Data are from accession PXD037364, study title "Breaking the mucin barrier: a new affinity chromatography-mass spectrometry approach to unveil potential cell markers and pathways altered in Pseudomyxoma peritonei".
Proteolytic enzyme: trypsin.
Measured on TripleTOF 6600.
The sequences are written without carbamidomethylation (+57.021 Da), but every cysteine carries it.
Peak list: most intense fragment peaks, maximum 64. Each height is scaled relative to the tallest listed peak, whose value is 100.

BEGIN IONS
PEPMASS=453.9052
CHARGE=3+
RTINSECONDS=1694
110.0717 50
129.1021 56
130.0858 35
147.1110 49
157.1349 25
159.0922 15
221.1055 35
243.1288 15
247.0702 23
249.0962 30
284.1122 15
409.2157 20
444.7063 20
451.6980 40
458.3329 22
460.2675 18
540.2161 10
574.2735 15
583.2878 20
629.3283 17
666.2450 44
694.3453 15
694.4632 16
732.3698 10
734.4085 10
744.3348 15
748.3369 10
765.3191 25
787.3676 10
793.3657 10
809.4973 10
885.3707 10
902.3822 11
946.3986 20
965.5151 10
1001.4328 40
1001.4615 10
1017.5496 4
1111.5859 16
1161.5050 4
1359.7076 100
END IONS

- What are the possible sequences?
  [-17.0265]-QHSSQDVHVVLK
Probability: 99%

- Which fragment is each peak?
  110.0717	imm(H)
129.1021	y1-H2O
130.0858	y1-NH3
147.1110	y1
221.1055	a2
249.0962	b2
451.6980	b8(2+)
458.3329	y4
460.2675	y8-H2O(2+)
666.2450	b6
694.4632	y6
765.3191	b7
809.4973	y7
902.3822	b8
1001.4328	b9
1359.7076	precursor

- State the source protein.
  NSFL1 cofactor p47 (NSFL1C, Q9UNZ2, Homo sapiens), residues 174 to 185.